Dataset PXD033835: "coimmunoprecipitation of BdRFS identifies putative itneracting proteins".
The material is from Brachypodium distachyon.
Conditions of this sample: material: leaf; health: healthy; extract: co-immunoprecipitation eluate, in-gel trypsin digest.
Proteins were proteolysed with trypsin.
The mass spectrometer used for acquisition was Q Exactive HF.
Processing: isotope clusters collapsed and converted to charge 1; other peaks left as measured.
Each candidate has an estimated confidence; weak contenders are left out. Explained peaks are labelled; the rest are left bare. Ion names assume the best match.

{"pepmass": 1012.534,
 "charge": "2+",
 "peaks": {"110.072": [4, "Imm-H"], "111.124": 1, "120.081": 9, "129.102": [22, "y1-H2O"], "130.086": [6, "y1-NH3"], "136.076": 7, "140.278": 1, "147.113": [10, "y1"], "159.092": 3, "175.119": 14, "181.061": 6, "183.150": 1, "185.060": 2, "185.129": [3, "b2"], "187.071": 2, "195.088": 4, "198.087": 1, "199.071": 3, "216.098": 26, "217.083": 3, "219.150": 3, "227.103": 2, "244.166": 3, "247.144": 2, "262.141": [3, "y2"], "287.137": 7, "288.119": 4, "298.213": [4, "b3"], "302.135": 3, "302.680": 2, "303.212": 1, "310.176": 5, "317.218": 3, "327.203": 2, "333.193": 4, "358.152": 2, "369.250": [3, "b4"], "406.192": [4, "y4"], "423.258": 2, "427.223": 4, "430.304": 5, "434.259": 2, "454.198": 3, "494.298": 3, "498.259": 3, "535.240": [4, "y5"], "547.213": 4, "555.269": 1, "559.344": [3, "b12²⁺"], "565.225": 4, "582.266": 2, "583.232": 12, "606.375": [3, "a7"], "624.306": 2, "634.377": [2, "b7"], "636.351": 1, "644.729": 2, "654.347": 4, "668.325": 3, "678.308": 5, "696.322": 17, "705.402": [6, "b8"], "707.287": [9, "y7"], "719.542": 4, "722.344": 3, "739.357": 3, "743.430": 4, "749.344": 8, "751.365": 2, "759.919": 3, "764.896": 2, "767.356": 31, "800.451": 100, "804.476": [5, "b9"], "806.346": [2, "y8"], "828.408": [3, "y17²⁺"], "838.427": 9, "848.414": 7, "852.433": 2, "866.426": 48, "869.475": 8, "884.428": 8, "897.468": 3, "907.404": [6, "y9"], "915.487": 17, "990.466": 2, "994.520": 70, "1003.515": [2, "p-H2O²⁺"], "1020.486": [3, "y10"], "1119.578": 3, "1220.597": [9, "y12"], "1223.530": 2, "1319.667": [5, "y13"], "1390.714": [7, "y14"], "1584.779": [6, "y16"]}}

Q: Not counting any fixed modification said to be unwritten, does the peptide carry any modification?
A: No.

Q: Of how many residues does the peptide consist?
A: Peptide length = 21 residues.

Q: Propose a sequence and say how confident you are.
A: ALLAAGHAVTVLTVGDEGSDK (confidence 99%)

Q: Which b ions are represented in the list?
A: b2, b3, b4, b7, b8, b9 and b12.

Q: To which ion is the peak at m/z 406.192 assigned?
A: m/z 406.192 represents y4, namely the last 4 residues (GSDK), charge 1+.

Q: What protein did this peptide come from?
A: NAD-dependent epimerase/dehydratase domain-containing protein (LOC100829026, I1H2M6), residues 87 to 107.

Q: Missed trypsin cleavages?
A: Zero missed sites.